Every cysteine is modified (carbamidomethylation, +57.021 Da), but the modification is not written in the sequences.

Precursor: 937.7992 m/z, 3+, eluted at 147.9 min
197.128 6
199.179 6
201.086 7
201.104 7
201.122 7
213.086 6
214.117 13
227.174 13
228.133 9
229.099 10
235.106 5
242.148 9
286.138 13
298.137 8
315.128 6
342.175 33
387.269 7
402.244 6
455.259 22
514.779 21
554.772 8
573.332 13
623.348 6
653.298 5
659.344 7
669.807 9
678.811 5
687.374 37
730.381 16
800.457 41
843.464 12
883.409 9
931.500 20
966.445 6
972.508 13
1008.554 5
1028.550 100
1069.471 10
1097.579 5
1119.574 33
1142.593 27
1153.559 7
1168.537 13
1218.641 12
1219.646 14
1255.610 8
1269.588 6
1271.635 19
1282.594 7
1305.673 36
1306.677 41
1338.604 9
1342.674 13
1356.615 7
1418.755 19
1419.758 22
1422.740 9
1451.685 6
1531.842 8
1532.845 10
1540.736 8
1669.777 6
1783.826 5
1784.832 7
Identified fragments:
387.27 → y3
573.33 → y5
687.37 → y6
800.46 → y7
931.50 → y8
1028.55 → y9
514.78 → y9++
1142.59 → y10
1271.64 → y11
1342.67 → y12
286.14 → b3
1069.47 → b10
1168.54 → b11
1269.59 → b12
1356.62 → b13
678.81 → b13++
1540.74 → b15
1669.78 → b16
1783.83 → b17
1338.60 → b13-H2O
669.81 → b13-H2O++
1451.69 → b14-H2O
883.41 → b17-H2O++
201.09 → internal-AE
201.10 → internal-PM-CO
201.12 → internal-VT
213.09 → internal-DP
228.13 → internal-IN
229.10 → internal-PM
298.14 → internal-PAE
315.13 → internal-AEN
653.30 → internal-PAEFAH
1784.83 → b17 M+1
Top candidate: LGDPAEFAHMVTSLAENPMINGEVIR - secure
PTMs: none
Calculated mass: 2810.3731 Da
Share of listed intensity explained: 54%
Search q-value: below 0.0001
Species: Sparus aurata
Precursor neutral mass: 2810.376 Da
Residues the ladder does not order: L1-D3, P4-M10, G22-E23, V24-R26

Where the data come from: Material from Sparus aurata was analysed. Experimental condition: material: skin mucus; treatment: hypoxia. The enzyme used for digestion was trypsin. The instrument used was Q Exactive.